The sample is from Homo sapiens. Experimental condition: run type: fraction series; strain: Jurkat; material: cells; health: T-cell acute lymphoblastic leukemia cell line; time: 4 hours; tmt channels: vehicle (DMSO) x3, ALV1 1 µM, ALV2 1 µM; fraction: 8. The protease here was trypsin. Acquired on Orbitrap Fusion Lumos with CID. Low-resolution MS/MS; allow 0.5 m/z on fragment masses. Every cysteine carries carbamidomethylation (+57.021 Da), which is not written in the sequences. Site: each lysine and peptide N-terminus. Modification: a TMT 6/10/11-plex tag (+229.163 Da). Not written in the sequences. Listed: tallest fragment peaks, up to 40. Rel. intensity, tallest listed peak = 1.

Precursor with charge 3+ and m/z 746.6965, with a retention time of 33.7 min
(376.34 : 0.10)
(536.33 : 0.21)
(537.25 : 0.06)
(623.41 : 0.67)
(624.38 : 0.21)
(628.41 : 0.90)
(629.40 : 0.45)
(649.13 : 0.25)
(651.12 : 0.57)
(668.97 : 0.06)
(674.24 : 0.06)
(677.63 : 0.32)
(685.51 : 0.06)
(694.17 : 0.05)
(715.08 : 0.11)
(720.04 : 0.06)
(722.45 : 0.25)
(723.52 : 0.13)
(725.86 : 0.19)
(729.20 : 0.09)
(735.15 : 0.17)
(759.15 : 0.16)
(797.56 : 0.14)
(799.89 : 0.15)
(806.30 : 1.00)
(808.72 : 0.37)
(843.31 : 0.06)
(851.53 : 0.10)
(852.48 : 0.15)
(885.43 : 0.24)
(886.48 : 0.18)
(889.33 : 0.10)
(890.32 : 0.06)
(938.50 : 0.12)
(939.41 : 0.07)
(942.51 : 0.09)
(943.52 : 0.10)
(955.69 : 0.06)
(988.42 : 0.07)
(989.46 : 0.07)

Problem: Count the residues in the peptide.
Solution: Peptide length = 17 residues.

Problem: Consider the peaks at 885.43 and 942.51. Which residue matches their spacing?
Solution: Subtraction gives 57.08, which matches the residue mass of glycine (G) (57.02).

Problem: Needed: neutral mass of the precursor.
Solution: 2237.068 Da, which is the difference m/z − 1.00728 multiplied by 3.

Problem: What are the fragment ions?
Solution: 376.34 (y1), 536.33 (y2), 623.41 (y3), 722.45 (y4), 851.53 (y5), 938.50 (y6), 649.13 (y9^2+), 677.63 (y10^2+), 806.30 (y12^2+), 955.69 (y16^2+), 628.41 (b5), 885.43 (b7), 942.51 (b8), 651.12 (b11^2+), 759.15 (b13^2+), 808.72 (b14^2+), 685.51 (b12-H2O^2+), 537.25 (y2 M+1), 624.38 (y3 M+1), 629.40 (b5 M+1), 723.52 (y4 M+1), 939.41 (y6 M+1)

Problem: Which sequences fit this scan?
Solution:
1. VGGGQPCGPNM(+15.99)SEVSCK (secure)

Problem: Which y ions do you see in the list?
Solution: y1, y2, y3, y4, y5, y6, y9, y10, y12 and y16.

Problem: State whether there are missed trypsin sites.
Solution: Zero.

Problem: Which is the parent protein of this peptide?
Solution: Isoform 2 of Deoxycytidylate deaminase (DCTD, P32321-2), residues 2 to 18.

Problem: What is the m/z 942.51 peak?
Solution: m/z 942.51 represents b8, namely the first 8 residues (VGGGQPCG), charge 1+.